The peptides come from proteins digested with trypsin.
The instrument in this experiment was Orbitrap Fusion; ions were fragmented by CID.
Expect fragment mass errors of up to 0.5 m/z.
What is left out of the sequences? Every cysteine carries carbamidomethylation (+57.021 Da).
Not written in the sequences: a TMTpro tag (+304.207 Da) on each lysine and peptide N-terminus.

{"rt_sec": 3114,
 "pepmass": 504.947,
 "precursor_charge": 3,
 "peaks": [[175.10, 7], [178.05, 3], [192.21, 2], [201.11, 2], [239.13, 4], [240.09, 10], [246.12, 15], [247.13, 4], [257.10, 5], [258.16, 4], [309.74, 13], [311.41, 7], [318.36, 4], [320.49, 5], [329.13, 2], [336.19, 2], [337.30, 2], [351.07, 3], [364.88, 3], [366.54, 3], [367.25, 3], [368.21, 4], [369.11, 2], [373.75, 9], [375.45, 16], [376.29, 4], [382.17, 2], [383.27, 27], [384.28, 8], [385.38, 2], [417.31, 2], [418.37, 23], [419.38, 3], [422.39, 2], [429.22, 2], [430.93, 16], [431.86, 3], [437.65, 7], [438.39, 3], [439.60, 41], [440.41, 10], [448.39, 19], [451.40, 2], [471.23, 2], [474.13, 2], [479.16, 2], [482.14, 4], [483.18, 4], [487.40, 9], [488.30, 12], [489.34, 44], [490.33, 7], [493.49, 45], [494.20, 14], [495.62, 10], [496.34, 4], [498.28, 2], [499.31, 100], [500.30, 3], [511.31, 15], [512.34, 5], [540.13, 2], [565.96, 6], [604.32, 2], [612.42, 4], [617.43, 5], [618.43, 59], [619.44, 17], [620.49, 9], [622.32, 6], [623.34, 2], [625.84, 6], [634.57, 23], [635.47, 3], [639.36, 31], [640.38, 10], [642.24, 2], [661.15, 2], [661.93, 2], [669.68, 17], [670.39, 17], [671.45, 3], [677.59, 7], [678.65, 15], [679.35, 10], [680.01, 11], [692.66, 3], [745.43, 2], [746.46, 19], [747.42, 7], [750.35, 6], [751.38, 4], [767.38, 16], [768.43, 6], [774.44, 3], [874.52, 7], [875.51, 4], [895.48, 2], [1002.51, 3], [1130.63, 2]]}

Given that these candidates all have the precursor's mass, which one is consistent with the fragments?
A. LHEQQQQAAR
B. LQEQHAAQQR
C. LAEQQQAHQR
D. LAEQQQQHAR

Which one? D, LAEQQQQHAR. Matched b and y ions: 7 for A, 6 for B, 17 for C and 19 for D.

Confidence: firm, 99%
Peaks accounted for: prec-H2O+++ at 499.31 | b3+ at 618.43 | b2+ at 489.34 | y5+ at 639.36 | y3+ at 383.27 | b8++ at 634.57 | b1+ at 418.37 | y7++ at 448.39 | b4+ at 746.46 | b3+ isotope at 619.44 | y6+ at 767.38 | y4+ at 511.31 | y2+ at 246.12 | y4-NH3+ at 494.20 | b3++ at 309.74 | y5+ isotope at 640.38 | b4++ at 373.75 | b5+ at 874.52 | b4+ isotope at 747.42 | b2+ isotope at 490.33 | y1+ at 175.10 | y6+ isotope at 768.43 | y4+ isotope at 512.34 | b5+ isotope at 875.51 | b6+ at 1002.51 | b1+ isotope at 419.38 | b7+ at 1130.63 | y7+ at 895.48